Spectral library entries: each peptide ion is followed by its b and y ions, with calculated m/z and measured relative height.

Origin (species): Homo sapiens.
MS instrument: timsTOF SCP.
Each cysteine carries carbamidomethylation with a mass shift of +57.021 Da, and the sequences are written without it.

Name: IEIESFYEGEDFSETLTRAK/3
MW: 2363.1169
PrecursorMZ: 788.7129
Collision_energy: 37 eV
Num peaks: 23
243.1339 999 b2
356.2180 522 b3
453.2562 805 y8 2+
475.2987 425 y4
485.2606 790 b4
526.7904 708 y9 2+
572.2926 663 b5
588.3828 574 y5
677.3359 850 y12 2+
689.4305 432 y6
719.3610 447 b6
741.8572 909 y13 2+
818.4730 514 y7
823.3889 283 y14 2+
882.4244 306 b7
896.9230 678 y15 2+
905.5051 798 y8
940.4391 350 y16 2+
1004.9604 723 y17 2+
1011.4670 216 b8
1061.5024 485 y18 2+
1126.0237 410 y19 2+
1167.6005 514 y10

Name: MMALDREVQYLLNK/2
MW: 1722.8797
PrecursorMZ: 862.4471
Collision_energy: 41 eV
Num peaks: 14
261.1557 668 y2
263.0883 266 b2
334.1254 999 b3
374.2398 597 y3
487.3239 480 y4
650.3872 649 y5
718.3375 707 b6
778.4457 292 y6
877.5142 389 y7
946.4485 564 b8
1074.5071 564 b9
1237.5704 370 b10
1350.6544 285 b11
1463.7385 454 b12

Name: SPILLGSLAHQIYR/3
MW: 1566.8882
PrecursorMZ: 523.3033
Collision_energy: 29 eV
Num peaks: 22
298.1761 540 b3
338.1823 368 y2
358.6956 401 y5 2+
394.2141 580 y6 2+
411.2602 532 b4
450.7561 274 y7 2+
451.2664 682 y3
494.2722 551 y8 2+
495.2926 98 b10 2+
522.7829 795 y9 2+
524.3442 368 b5
579.3250 999 y4
581.3657 73 b6
635.8669 572 y11 2+
692.4090 306 y12 2+
716.3839 208 y5
787.4210 292 y6
900.5050 201 y7
987.5370 208 y8
1044.5585 95 y9
1157.6426 179 y10
1270.7267 208 y11

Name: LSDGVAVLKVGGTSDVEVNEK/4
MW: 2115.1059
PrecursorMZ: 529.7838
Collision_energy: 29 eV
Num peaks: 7
489.2667 632 y4
617.3015 965 y12 2+
618.3093 675 y5
642.3457 538 b7
681.3490 563 y13 2+
700.3750 760 b15 2+
717.3777 999 y6

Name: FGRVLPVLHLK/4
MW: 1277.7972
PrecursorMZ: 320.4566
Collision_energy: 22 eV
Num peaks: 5
260.1969 814 y2
361.1983 999 b3
510.3398 443 y4
573.3508 427 b5
609.4083 781 y5

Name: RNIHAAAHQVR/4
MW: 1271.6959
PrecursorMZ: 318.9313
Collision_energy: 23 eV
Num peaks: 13
261.1508 734 b4 2+
271.1513 710 b2
274.1874 999 y2
296.6693 837 b5 2+
341.1932 505 y6 2+
384.2354 536 b3
402.2459 921 y3
445.2412 644 y8 2+
521.2943 578 b4
539.3049 457 y4
681.3791 433 y6
734.4056 289 b7
752.4162 355 y7

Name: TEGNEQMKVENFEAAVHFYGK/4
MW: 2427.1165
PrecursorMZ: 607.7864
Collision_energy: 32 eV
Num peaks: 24
288.1190 292 b3
326.1661 832 y5 2+
367.1976 540 y3
375.7003 373 y6 2+
411.2189 859 y7 2+
446.7374 999 y8 2+
514.2660 621 y4
531.2045 589 b5
573.7584 513 b10 2+
584.7929 519 y10 2+
630.7799 626 b11 2+
641.8144 59 y11 2+
651.3250 578 y5
659.2631 243 b6
704.3141 540 b12 2+
706.3357 232 y12 2+
750.3933 481 y6
755.8699 221 y13 2+
819.9174 529 y14 2+
821.4305 400 y7
885.4376 664 y15 2+
892.4676 680 y8
1021.5101 340 y9
1031.4703 238 b18 2+

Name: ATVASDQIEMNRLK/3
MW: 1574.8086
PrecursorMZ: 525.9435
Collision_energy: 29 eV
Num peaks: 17
272.1605 744 b3
343.1976 372 b4
395.7156 788 y6 2+
416.2980 391 y3
452.2577 999 y7 2+
530.3409 459 y4
617.3165 521 y10 2+
652.8350 782 y11 2+
661.3814 453 y5
673.3151 335 b7
702.3692 968 y12 2+
786.3992 509 b8
790.4240 571 y6
903.5081 341 y7
1031.5667 403 y8
1046.4823 348 b10
1316.6263 199 b12

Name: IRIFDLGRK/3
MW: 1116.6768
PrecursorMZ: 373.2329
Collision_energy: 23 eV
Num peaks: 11
237.1634 370 y4 2+
270.1924 999 b2
323.1896 662 b5 2+
360.2354 927 y3
383.2765 348 b3
473.3195 453 y4
502.8036 552 y8 2+
530.3449 524 b4
588.3464 292 y5
645.3719 635 b5
735.4148 281 y6

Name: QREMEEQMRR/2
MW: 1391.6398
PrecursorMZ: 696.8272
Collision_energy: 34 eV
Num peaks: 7
331.2201 999 y2
545.2501 910 b4
590.3192 354 y4
674.2927 411 b5
719.3617 500 y5
848.4043 81 y6
1218.5354 226 b9

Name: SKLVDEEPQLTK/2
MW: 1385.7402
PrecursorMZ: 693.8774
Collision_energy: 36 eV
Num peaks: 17
216.1343 743 b2
248.1605 619 y2
329.2183 902 b3
361.2445 358 y3
428.2867 352 b4
489.3031 556 y4
543.3137 925 b5
586.3559 630 y5
672.3563 324 b6
715.3985 295 y6
801.3989 216 b7
844.4411 494 y7
959.4680 999 y8
1026.5103 363 b9
1058.5364 471 y9
1139.5942 778 b10
1171.6205 517 y10

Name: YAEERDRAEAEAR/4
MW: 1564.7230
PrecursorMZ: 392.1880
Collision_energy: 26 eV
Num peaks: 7
246.1561 862 y2
375.1987 677 y3
401.7119 999 y7 2+
446.2358 604 y4
459.2254 862 y8 2+
575.2784 604 y5
646.3155 660 y6